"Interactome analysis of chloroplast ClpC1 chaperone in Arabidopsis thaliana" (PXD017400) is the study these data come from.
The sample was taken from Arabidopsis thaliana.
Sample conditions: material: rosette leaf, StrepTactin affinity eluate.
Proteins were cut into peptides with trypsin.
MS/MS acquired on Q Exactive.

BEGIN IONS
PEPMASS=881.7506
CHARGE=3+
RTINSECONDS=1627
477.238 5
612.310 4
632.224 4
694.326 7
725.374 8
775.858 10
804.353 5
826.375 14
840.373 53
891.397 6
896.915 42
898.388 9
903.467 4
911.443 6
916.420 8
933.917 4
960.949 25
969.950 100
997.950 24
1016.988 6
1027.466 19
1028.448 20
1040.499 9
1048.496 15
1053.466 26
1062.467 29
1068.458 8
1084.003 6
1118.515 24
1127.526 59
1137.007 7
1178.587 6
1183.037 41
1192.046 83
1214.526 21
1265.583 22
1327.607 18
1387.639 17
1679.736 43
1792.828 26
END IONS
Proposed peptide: LFESLDPEEQKLWHSHDYEIQ
Confidence in the match: 99%
PTMs: none; Chemical formula: C120H171N29O39; Monoisotopic mass: 2642.2289 Da; Bonds covered: 10 of 20; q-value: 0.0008; Neutral mass: 2642.230 Da; Cleavage: one end was not made by the enzyme; Residues the ladder does not order: P7-K11, H14-S15, H16-Q21
Peak identities: [(477.238, "b4"), (804.353, "y6"), (911.443, "b15-H2O(2+)"), (960.949, "y15-H2O(2+)"), (969.950, "y15(2+)"), (1027.466, "y16(2+)"), (1028.448, "y8"), (1084.003, "y17(2+)"), (1118.515, "y18-H2O(2+)"), (1127.526, "y18(2+)"), (1183.037, "y19-H2O(2+)"), (1192.046, "y19(2+)"), (1214.526, "y9"), (1265.583, "y20(2+)"), (1327.607, "y10")]